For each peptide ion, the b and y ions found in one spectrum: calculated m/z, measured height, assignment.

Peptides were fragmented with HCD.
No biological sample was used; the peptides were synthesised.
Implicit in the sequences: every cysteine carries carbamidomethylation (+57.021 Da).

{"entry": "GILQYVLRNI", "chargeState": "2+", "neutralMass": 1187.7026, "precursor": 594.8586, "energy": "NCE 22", "Mz": [132.1019,246.1448,402.2459,412.2554,472.2898,515.3300,529.3113,566.3478,575.3188,614.3984,674.3872,777.4617,787.4713,943.5724,1057.6152], "relInt": [6,21,28,45,15,35,22,15,25,45,16,100,10,23,5], "annotation": ["y(1)","y(2)","y(3)","b(4)","b(8)^2","y(4)","b(9)^2","y(9)^2","b(5)","y(5)","b(6)","y(6)","b(7)","b(8)","b(9)"]}

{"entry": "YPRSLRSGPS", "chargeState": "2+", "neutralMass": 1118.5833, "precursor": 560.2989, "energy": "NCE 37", "Mz": [106.0499,203.1026,260.1241,261.1234,347.1561,387.2245,417.2245,430.2408,430.7405,459.2512,478.7672,503.2572,504.2565,507.7776,616.3413,617.3406,703.3734,859.4744], "relInt": [3,99,18,10,8,41,20,28,18,18,58,15,6,35,25,18,100,4], "annotation": ["y(1)","y(2)","y(3)","b(2)","y(4)","b(6)^2","b(3)","y(8)^2","b(7)^2","b(8)^2","y(9)^2","y(5)","b(4)","b(9)^2","y(6)","b(5)","y(7)","y(8)"]}

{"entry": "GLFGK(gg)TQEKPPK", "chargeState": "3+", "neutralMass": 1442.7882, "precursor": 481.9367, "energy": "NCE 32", "Mz": [147.1128,171.1128,244.1656,318.1812,341.2183,414.2347,469.3133,535.3036,563.8144,598.3559,637.3486,726.4145,827.4622,1069.6000,1126.6215], "relInt": [8,18,26,2,100,4,17,27,53,8,75,10,26,1,1], "annotation": ["y(1)","b(2)","y(2)","b(3)","y(3)","y(7)^2","y(4)","y(8)^2","y(9)^2","y(5)","y(10)^2","y(6)","y(7)","y(8)","y(9)"]}

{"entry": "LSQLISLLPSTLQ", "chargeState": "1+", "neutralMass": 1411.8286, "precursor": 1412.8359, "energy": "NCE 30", "Mz": [147.0764,260.1605,329.1819,442.2660,545.2930,555.3501,642.3821,658.3770,755.4662,868.5502], "relInt": [10,7,40,43,100,21,36,37,37,11], "annotation": ["y(1)","y(2)","b(3)","b(4)","y(5)","b(5)","b(6)","y(6)","b(7)","b(8)"]}

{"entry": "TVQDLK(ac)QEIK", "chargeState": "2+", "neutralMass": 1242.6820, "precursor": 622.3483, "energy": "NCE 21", "Mz": [147.1128,201.1234,260.1969,329.1819,389.2395,444.2089,517.2980,522.2902,557.2930,571.8244,687.4036,727.3985,800.4876,855.4570,915.5146,984.4996,1043.5731,1097.5837], "relInt": [12,28,6,12,5,5,11,100,5,6,17,4,7,2,29,4,52,7], "annotation": ["y(1)","b(2)","y(2)","b(3)","y(3)","b(4)","y(4)","y(8)^2","b(5)","y(9)^2","y(5)","b(6)","y(6)","b(7)","y(7)","b(8)","y(8)","b(9)"]}

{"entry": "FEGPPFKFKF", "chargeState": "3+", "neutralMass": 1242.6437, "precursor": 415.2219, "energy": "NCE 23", "Mz": [166.0863,277.1183,294.1812,334.1397,407.2365,431.1925,441.2496,455.7629,484.2737,528.2453,539.7897,548.7949,569.3446,716.4130,803.4086,813.4658], "relInt": [6,19,2,1,2,1,2,9,100,1,19,53,3,2,1,14], "annotation": ["y(1)","b(2)","y(2)","b(3)","y(6)^2","b(4)","y(3)","y(7)^2","y(8)^2","b(5)","b(9)^2","y(9)^2","y(4)","y(5)","b(7)","y(6)"]}

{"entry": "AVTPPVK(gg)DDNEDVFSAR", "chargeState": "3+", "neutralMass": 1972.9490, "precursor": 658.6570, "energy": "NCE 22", "Mz": [171.1128,272.1605,333.1881,480.2565,579.3250,694.3519,705.3182,754.8524,803.3788,823.3945,851.9052,902.4290,1167.4912], "relInt": [21,19,3,13,5,9,2,1,24,2,100,34,1], "annotation": ["b(2)","b(3)","y(3)","y(4)","y(5)","y(6)","y(11)^2","y(12)^2","y(13)^2","y(7)","y(14)^2","y(15)^2","y(10)"]}

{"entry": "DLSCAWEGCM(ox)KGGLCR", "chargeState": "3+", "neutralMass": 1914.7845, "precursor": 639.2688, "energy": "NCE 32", "Mz": [175.1190,229.1183,316.1503,335.1496,419.2071,448.2337,499.2224,505.2551,527.7332,562.2766,592.2545,685.2941,690.3716,720.8127,800.8280,837.4070,844.3440,997.4376,1054.4591,1183.5017], "relInt": [37,65,15,8,5,7,9,17,44,64,59,100,21,87,36,10,81,7,32,22], "annotation": ["y(1)","b(2)","b(3)","y(2)","y(7)^2","y(3)","y(8)^2","y(4)","y(9)^2","y(5)","y(10)^2","y(11)^2","y(6)","y(12)^2","y(13)^2","y(7)","y(14)^2","y(8)","y(9)","y(10)"]}

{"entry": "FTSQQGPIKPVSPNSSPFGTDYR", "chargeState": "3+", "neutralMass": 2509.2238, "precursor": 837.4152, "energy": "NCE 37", "Mz": [175.1190,249.1234,338.1823,428.2034,453.2092,464.2140,554.2569,592.2725,611.2784,620.7833,649.2940,664.2993,758.3468,826.4073,855.3995,859.4308,942.4316,987.5258,1029.4636,1143.5065,1240.5593,1270.6790,1327.5913,1426.6598,1523.7125,1651.8075], "relInt": [10,19,100,9,3,3,2,4,16,2,3,1,16,3,63,2,13,1,14,8,16,1,8,3,23,2], "annotation": ["y(1)","b(2)","y(2)","y(7)^2","y(3)","b(4)","y(4)","b(5)","y(5)","y(11)^2","b(6)","y(12)^2","y(6)","y(15)^2","y(7)","b(8)","y(8)","b(9)","y(9)","y(10)","y(11)","b(12)","y(12)","y(13)","y(14)","y(15)"]}

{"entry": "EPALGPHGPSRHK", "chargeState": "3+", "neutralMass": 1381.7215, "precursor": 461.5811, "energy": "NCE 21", "Mz": [147.1128,341.1932,409.7226,458.2490,486.7597,543.3018,578.8203,618.8152,681.3791], "relInt": [2,3,5,13,100,19,38,5,2], "annotation": ["y(1)","y(6)^2","y(7)^2","y(8)^2","y(9)^2","y(10)^2","y(11)^2","b(12)^2","y(6)"]}

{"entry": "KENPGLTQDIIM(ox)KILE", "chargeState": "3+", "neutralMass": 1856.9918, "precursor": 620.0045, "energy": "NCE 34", "Mz": [148.0604,258.1448,261.1445,263.6346,325.1831,370.7005,372.1878,381.7251,434.7298,469.2405,492.2433,526.2620,548.7853,605.3273,639.3461,649.3589,678.8450,740.3937,742.8925,762.4430,799.4346,855.9766,865.4557,868.4523,875.5270,983.4792,990.5540,1096.5634,1209.6473,1356.6827], "relInt": [100,3,47,7,2,11,35,14,3,4,13,37,6,4,77,27,5,24,6,38,24,5,4,9,6,60,7,19,11,8], "annotation": ["y(1)","b(2)","y(2)","b(5)^2","y(5)^2","b(7)^2","b(3)","y(6)^2","b(8)^2","b(4)","b(9)^2","b(5)","b(10)^2","b(11)^2","b(6)","y(5)","b(12)^2","b(7)","b(13)^2","y(6)","b(14)^2","b(15)^2","y(15)^2","b(8)","y(7)","b(9)","y(8)","b(10)","b(11)","b(12)"]}